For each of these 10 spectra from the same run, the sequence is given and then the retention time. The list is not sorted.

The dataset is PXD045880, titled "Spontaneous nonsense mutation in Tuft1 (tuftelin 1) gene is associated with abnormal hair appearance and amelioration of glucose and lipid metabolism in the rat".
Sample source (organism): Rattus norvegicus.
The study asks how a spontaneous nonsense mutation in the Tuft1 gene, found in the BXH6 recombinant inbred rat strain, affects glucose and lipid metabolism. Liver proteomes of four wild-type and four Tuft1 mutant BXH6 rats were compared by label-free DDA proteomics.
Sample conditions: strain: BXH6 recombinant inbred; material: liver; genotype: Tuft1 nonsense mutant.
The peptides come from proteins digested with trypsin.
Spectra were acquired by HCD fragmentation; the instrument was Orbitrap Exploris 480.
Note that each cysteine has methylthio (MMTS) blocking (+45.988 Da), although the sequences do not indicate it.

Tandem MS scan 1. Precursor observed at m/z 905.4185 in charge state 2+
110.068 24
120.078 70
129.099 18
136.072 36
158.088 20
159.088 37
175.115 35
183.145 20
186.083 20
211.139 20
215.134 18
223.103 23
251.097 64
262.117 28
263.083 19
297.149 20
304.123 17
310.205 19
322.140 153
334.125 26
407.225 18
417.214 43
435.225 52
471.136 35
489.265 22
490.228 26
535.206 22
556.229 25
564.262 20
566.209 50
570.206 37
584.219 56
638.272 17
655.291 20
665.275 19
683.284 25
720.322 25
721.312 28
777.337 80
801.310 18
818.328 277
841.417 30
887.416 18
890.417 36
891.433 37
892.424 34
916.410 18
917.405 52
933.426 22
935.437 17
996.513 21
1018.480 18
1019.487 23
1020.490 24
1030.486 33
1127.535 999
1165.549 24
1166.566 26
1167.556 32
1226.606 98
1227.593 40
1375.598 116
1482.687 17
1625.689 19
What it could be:
1. SYALCVPLVPGEGCGPR | 0.99
Ion assignments: 1127.535 (y11); 818.328 (y8); 322.140 (b3); 1375.598 (y13); 1226.606 (y12); 584.219 (b5); 917.405 (y9); 435.225 (b4); 566.209 (b5-18); 417.214 (b4-18); 1030.486 (y10); 334.125 (internal-ALC); 683.284 (b6); 556.229 (a5); 535.206 (y5); 564.262 (y11^2); 655.291 (a6); 665.275 (b6-18); 801.310 (y8-17)
tR = 112.7 min

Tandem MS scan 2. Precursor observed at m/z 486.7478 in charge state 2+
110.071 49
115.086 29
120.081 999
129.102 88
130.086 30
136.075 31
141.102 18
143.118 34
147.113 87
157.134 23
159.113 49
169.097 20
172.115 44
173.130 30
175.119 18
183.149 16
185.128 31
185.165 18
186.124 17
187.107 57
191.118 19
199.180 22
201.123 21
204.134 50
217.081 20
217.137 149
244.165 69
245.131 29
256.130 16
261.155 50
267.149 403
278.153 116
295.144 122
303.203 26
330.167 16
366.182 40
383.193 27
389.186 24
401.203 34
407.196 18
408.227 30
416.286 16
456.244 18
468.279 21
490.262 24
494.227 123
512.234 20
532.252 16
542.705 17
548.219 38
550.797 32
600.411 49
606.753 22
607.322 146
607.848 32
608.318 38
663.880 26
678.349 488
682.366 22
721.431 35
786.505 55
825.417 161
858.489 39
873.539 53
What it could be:
1. FFALSEMK | 0.99
Ion assignments: 120.081 (imm. F); 678.349 (y6); 267.149 (a2); 825.417 (y7); 494.227 (y4); 295.144 (b2); 278.153 (y2); 129.102 (y1-18); 147.113 (y1); 366.182 (b3); 401.203 (internal-ALSE); 185.128 (internal-AL); 130.086 (y1-17); 173.130 (internal-LS-28); 389.186 (y3-18); 157.134 (internal-AL-28); 201.123 (internal-LS); 217.081 (internal-SE); 407.196 (y3); 330.167 (internal-LSE)
Looks chimeric with: VSSVLALVGK (2+, m/z 486.81): 187.107 (b2); 204.134 (y2); 303.203 (y3); 416.286 (y4); 600.411 (y6); 786.505 (y8); 873.539 (y9)
tR = 72.4 min

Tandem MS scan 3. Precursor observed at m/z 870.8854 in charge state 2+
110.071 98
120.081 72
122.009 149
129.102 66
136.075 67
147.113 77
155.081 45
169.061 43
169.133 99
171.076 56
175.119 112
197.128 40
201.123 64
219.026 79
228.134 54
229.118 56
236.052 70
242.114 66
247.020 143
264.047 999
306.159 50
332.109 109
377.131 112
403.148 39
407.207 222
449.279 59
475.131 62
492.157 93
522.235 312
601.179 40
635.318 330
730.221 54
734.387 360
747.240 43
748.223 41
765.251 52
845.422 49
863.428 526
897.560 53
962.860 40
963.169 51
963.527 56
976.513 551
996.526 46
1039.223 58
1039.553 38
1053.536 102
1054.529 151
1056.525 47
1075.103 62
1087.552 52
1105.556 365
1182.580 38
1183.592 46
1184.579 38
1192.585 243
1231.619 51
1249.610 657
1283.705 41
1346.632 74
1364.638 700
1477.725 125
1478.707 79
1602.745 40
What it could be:
1. CNLDGSELEVIDTMR | 0.99
Ion assignments: 264.047 (b2); 1364.638 (y12); 1249.610 (y11); 976.513 (y8); 863.428 (y7); 1105.556 (y9); 734.387 (y6); 635.318 (y5); 522.235 (y4); 1192.585 (y10); 407.207 (y3); 122.009 (a1); 247.020 (b2-17); 1477.725 (y13); 175.119 (y1); 377.131 (b3); 492.157 (b4); 1346.632 (y12-18); 236.052 (a2); 201.123 (internal-LD-28); 475.131 (b4-17); 229.118 (internal-LD); 228.134 (internal-NL); 765.251 (b7); 1087.552 (y9-18); 306.159 (y2); 845.422 (y7-18); 747.240 (b7-18); 748.223 (b7-17)
tR = 99.9 min

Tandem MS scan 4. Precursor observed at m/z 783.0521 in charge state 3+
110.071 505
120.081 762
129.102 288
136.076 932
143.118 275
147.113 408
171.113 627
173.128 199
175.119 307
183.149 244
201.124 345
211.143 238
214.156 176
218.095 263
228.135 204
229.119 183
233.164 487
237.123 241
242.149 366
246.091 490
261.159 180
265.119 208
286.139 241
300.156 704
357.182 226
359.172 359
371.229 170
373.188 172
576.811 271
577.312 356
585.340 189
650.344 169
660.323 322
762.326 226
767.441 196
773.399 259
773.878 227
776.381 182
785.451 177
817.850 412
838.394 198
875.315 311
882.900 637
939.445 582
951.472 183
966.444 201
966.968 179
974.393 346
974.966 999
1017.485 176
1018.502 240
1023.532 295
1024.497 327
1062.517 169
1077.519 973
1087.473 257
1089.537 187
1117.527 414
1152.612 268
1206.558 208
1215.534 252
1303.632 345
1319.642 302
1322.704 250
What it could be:
1. LGEVALLQGNHQIVEMCYQR | 0.99
Ion assignments: 974.966 (y16^2); 136.076 (imm. Y); 300.156 (b3); 882.900 (y14^2); 171.113 (b2); 939.445 (y15^2); 110.071 (imm. H); 1117.527 (y19^2); 817.850 (y13-17^2); 974.393 (y7); 1024.497 (y17^2); 875.315 (y6); 175.119 (y1); 143.118 (a2); 1087.473 (y8); 1215.534 (y9); 286.139 (internal-GEV); 762.326 (y12^2); 966.444 (y16-17^2)
tR = 97.8 min

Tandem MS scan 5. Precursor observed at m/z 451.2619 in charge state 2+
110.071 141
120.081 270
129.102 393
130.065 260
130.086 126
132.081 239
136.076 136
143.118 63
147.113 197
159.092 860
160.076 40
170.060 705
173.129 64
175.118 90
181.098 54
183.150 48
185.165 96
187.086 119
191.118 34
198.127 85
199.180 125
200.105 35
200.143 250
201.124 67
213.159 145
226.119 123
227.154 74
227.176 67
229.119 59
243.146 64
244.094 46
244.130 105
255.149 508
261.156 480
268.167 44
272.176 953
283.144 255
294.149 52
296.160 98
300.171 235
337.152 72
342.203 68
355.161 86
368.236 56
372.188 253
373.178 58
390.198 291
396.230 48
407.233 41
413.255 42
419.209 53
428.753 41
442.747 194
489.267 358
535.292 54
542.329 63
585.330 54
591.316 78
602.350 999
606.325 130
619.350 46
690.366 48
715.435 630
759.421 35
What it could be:
1. WLLVENK | 0.99
Ion assignments: 602.350 (y5); 272.176 (a2); 159.092 (imm. W); 715.435 (y6); 261.156 (y2); 129.102 (y1-18); 489.267 (y4); 390.198 (y3); 372.188 (y3-18); 300.171 (b2); 147.113 (y1); 442.747 (prec-17^2); 213.159 (internal-LV); 130.086 (y1-17); 199.180 (internal-LL-28); 244.130 (y2-17); 185.165 (internal-LV-28); 342.203 (internal-LVE); 201.124 (internal-VE-28); 227.176 (internal-LL); 243.146 (y2-18); 229.119 (internal-VE); 585.330 (y5-17); 244.094 (internal-EN); 413.255 (b3)
tR = 63.1 min

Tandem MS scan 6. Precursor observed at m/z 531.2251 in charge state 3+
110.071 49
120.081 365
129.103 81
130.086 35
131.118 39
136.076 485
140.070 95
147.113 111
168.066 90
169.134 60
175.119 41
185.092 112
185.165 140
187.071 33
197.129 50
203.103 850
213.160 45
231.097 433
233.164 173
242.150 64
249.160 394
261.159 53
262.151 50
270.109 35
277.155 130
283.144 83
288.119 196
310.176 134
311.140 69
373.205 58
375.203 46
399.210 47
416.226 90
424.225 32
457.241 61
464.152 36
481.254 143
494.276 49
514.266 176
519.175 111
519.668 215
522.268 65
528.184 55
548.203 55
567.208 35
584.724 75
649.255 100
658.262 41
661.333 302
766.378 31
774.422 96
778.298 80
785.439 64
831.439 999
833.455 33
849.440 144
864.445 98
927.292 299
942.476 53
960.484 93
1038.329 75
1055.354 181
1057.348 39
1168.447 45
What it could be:
1. LYFLQCETCHSR | 0.99
Ion assignments: 136.076 (imm. Y); 249.160 (a2); 120.081 (imm. F); 927.292 (y7); 519.668 (y8-17^2); 1055.354 (y8); 277.155 (b2); 519.175 (y8-18^2); 649.255 (y5); 778.298 (y6); 584.724 (y9^2); 1038.329 (y8-17); 548.203 (y4); 528.184 (y8^2); 262.151 (y2); 110.071 (imm. H); 399.210 (y3); 1168.447 (y9); 658.262 (y10^2); 175.119 (y1); 464.152 (y7^2); 424.225 (b3)
Looks chimeric with: TEGLFGFYK (2+, m/z 531.27): 147.113 (y1); 231.097 (b2); 288.119 (b3); 310.176 (y2); 514.266 (y4); 661.333 (y5); 774.422 (y6); 831.439 (y7); 960.484 (y8)
tR = 81.1 min

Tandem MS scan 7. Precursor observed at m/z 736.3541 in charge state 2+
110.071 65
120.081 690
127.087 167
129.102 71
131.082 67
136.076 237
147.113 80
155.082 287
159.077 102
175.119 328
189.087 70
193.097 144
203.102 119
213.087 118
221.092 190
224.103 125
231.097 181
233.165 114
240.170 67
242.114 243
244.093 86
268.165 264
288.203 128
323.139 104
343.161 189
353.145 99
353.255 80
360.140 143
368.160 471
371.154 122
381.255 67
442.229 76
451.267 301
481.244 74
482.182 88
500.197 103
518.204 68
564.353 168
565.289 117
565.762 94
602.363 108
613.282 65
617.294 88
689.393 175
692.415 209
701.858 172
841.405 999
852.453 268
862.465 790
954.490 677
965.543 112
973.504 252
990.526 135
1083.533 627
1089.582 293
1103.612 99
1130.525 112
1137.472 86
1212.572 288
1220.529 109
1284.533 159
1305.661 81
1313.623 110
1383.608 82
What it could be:
1. GTTEEICQIYLR | 0.99
Ion assignments: 841.405 (y6); 954.490 (y7); 1083.533 (y8); 175.119 (y1); 451.267 (y3); 1212.572 (y9); 242.114 (b3-18); 136.076 (imm. Y); 692.415 (y5); 564.353 (y4); 360.140 (internal-TEE); 288.203 (y2); 371.154 (b4-18); 1313.623 (y10); 500.197 (b5-18); 159.077 (b2); 131.082 (a2); 613.282 (b6-18)
tR = 94.4 min

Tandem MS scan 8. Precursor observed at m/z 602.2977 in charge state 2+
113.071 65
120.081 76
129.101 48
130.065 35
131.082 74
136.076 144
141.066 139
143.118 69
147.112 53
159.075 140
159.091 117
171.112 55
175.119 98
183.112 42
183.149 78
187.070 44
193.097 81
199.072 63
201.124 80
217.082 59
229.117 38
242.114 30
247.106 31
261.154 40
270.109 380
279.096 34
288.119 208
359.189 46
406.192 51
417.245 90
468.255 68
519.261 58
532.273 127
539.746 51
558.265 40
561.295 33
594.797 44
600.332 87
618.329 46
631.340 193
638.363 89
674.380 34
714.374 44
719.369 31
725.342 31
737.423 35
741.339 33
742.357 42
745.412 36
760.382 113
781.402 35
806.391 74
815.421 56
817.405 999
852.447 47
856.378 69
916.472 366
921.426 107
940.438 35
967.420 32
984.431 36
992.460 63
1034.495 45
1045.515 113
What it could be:
1. ASEVGEVDLER | 0.99
Ion assignments: 817.405 (y7); 270.109 (b3-18); 916.472 (y8); 288.119 (b3); 631.340 (y5); 159.075 (b2); 141.066 (b2-18); 532.273 (y4); 760.382 (y6); 1045.515 (y9); 175.119 (y1); 417.245 (y3); 201.124 (internal-EV-28); 131.082 (a2); 199.072 (internal-SE-18); 217.082 (internal-SE); 187.070 (internal-GE); 558.265 (y10-17^2); 229.117 (internal-EV)
tR = 46.0 min

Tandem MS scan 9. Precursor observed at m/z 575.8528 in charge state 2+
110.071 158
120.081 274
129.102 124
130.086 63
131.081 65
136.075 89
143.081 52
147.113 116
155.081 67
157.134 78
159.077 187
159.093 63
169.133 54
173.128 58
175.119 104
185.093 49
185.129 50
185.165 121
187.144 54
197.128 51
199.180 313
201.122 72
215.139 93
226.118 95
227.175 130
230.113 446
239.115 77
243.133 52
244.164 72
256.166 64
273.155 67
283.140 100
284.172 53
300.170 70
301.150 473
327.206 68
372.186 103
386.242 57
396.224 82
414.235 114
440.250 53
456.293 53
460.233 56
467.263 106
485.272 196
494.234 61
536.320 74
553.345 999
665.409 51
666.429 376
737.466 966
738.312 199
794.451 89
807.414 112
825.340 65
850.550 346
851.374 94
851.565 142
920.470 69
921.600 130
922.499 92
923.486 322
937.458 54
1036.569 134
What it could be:
1. SAAAIALPPIAR | 0.99
Ion assignments: 553.345 (y5); 737.466 (y7); 301.150 (b4); 230.113 (b3); 666.429 (y6); 850.550 (y8); 485.272 (b6); 159.077 (b2); 414.235 (b5); 467.263 (b6-18); 175.119 (y1); 283.140 (b4-18); 396.224 (b5-18); 157.134 (internal-AI-28); 536.320 (y5-17); 273.155 (a4); 131.081 (a2); 256.166 (internal-AAI); 386.242 (a5); 456.293 (y4); 143.081 (internal-AA); 185.129 (internal-AI)
tR = 75.0 min

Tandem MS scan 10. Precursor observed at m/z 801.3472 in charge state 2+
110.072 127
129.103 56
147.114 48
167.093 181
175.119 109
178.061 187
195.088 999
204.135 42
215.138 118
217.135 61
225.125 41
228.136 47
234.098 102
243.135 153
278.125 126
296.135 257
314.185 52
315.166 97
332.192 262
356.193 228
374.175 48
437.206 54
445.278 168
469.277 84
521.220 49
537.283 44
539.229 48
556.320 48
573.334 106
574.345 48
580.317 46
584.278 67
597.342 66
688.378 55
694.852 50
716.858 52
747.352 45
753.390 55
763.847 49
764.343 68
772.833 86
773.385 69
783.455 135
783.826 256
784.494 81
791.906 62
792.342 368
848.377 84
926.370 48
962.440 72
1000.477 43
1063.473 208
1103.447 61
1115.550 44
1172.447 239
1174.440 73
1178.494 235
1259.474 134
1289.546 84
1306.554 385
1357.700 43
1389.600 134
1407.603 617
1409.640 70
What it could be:
1. GHTQDTNTYFLCR | 0.99
Ion assignments: 195.088 (b2); 1407.603 (y11); 1306.554 (y10); 792.342 (prec-18^2); 296.135 (b3); 1178.494 (y9); 1063.473 (y8); 167.093 (a2); 1389.600 (y11-18); 110.072 (imm. H); 278.125 (b3-18); 175.119 (y1); 772.833 (y12^2); 1289.546 (y10-17); 848.377 (y6); 584.278 (y4); 437.206 (y3); 539.229 (b5)
tR = 59.4 min